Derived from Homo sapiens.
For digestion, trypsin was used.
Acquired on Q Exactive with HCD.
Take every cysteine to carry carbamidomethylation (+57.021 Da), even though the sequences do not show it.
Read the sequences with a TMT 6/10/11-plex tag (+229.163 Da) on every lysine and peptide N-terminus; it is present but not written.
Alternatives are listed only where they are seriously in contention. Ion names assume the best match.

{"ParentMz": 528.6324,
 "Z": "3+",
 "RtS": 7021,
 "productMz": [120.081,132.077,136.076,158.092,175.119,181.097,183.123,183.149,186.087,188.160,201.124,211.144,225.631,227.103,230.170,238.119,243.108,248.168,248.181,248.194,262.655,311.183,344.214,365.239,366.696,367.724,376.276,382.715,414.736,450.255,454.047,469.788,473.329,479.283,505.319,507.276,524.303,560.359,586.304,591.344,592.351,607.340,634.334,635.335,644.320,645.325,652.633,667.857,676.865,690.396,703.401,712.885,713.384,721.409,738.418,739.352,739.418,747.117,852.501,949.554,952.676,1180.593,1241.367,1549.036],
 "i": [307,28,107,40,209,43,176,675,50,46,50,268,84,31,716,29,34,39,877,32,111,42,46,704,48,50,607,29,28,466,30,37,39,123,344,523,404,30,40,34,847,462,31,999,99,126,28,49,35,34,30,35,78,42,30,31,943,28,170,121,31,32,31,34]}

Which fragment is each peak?
376.276 is y1; 505.319 is y2; 592.351 is y3; 739.418 is y4; 852.501 is y5; 949.554 is y6; 450.255 is b2; 507.276 is b3; 635.335 is b4; 721.409 is y4-H2O; 365.239 is a1; 479.283 is a3; 607.340 is a4; 158.092 is GQ-CO internal; 183.149 is PL-CO internal; 186.087 is GQ internal; 211.144 is PL internal; 243.108 is GGQ internal; 120.081 is F immonium; 136.076 is Y immonium; 230.170 is tag ion

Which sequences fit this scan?
1) YGGQPLFSEK: firm

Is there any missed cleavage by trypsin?
Zero missed sites.

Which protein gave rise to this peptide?
Heterogeneous nuclear ribonucleoprotein U-like protein 2 (HNRNPUL2, Q1KMD3), residues 264 to 273.